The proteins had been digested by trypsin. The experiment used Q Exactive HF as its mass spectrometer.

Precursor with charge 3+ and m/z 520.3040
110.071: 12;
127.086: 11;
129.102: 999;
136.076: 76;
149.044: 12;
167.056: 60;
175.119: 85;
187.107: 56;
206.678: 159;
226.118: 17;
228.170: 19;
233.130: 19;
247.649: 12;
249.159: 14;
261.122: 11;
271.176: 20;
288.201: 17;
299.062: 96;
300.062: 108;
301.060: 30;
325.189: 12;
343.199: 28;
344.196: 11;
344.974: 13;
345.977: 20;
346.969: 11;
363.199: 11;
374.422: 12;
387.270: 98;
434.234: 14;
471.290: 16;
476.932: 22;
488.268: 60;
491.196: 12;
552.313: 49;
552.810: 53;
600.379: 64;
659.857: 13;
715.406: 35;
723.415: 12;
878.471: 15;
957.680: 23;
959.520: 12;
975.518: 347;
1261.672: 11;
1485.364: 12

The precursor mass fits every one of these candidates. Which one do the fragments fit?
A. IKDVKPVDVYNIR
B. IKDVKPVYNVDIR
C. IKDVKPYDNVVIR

Candidate C. A count of matched b and y ions gives 7 for A, 7 for B and 11 for C.

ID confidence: very high, 99%
Interpreted peaks:
* 136.08 = immonium Y
* 175.12 = y1
* 271.18 = y2-NH3
* 288.20 = y2
* 343.20 = internal-KDV
* 387.27 = y3
* 471.29 = internal-KDVK
* 488.27 = y8²⁺
* 552.31 = y9²⁺
* 552.81 = y9²⁺ M+1
* 600.38 = y5
* 715.41 = y6
* 723.42 = y12²⁺
* 878.47 = y7
* 959.52 = b8
* 975.52 = y8